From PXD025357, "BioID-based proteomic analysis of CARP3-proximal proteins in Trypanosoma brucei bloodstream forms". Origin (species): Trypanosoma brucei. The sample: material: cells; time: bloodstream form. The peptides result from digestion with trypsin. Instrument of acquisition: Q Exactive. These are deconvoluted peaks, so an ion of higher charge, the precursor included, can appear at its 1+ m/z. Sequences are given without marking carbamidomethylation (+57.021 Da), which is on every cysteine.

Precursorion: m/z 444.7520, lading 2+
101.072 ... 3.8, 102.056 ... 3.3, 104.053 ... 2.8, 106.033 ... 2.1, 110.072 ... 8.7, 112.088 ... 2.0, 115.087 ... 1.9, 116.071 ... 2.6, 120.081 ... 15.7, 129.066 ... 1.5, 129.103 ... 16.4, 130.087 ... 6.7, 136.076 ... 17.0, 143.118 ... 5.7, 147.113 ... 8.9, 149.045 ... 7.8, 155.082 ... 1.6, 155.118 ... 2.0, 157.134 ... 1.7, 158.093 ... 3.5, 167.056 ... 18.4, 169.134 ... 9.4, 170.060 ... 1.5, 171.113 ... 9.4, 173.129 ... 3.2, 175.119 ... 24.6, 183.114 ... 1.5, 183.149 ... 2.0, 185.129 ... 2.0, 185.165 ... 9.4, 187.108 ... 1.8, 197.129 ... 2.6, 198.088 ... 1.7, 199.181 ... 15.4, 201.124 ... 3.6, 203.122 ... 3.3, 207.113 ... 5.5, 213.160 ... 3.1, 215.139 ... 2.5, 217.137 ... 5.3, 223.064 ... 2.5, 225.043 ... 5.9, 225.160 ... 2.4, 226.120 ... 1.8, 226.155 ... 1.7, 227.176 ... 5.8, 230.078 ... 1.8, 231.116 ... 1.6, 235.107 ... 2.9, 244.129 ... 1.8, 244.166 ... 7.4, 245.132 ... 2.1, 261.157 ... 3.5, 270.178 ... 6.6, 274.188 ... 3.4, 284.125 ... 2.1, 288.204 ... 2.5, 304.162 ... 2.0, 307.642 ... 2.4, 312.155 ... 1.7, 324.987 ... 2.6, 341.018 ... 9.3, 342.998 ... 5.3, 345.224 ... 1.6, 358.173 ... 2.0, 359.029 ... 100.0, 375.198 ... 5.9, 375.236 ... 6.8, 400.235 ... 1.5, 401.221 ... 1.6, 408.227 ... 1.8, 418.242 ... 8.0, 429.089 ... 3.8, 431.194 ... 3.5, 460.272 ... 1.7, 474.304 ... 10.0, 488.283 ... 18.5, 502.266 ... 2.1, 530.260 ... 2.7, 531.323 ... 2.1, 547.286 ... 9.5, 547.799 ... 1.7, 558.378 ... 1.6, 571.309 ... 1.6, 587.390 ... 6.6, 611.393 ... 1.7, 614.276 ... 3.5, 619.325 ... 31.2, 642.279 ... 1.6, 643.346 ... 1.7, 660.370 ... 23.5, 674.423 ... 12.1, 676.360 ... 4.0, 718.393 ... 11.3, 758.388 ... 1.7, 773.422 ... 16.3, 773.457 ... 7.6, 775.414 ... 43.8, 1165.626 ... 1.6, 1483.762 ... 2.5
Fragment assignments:
y1 +R: 175.119
y2 +E: 304.162
y3 +A: 375.198
y4 +L: 488.283
y5 +M: 619.325
y6 +V: 718.393
y7 +G: 775.414
b2 +IG: 171.113
b3 +V: 270.178
b4 +M: 401.221
y1-NH3: 158.093
y3-NH3: 358.173
y7-NH3: 758.388
a2: 143.118
immonium E: 102.056
immonium M: 104.053
immonium R-NH3: 112.088
Peptide candidates:
  IGVMLAER, 0.99
Modifications: none | Chemical formula: C38H69N11O11S | Intensity explained: 26% | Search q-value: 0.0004 | Observed mass: 887.489 Da